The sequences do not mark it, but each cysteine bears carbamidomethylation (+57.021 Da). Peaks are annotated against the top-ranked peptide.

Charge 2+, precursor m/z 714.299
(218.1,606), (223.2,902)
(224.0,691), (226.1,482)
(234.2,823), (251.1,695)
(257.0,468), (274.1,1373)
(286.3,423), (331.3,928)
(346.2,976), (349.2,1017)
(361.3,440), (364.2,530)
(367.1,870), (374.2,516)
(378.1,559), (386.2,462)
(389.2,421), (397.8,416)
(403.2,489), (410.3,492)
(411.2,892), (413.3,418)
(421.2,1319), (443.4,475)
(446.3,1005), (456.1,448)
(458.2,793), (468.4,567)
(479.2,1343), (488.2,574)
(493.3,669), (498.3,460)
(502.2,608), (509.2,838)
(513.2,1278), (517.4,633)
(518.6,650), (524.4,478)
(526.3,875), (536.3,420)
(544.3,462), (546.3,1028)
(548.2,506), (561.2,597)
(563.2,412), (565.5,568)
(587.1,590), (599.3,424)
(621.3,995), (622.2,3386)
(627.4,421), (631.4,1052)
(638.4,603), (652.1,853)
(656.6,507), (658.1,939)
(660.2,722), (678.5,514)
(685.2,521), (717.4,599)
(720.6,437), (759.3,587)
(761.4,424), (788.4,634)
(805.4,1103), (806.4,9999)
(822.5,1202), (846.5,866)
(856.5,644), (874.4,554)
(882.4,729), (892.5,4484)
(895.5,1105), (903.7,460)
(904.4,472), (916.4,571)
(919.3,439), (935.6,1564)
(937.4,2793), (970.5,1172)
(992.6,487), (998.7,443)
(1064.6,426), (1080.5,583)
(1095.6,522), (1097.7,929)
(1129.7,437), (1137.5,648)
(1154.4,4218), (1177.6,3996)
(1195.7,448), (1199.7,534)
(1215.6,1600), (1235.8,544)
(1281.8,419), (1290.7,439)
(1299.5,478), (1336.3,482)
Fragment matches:
234.2  y2
349.2  y3
806.4  y7
937.4  y8
1097.7  y9
1154.4  y10
658.1  y11(2+)
274.1  b2
331.3  b3
346.2  y6-H2O(2+)
919.3  y8-H2O
1080.5  y9-NH3
1137.5  y10-NH3
622.2  y5 or b5
Leading candidate: LCGCMPSSWDSK (confident)
Elemental formula: C58H90N16O20S3
Calculated mass: 1426.5679 Da
Cleavages seen: 7 of 11
Measured neutral mass: 1426.583 Da

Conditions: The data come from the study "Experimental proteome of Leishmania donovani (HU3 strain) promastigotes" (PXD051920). The sample was prepared from Leishmania donovani. Sample conditions: strain: HU3; material: promastigote cells; time: mid-logarithmic growth phase; medium: RPMI with 10% fetal bovine serum and hemin. Enzymatic digestion was performed using trypsin. The instrument was LTQ Orbitrap Velos. Low-resolution MS/MS; allow 0.5 m/z on fragment masses.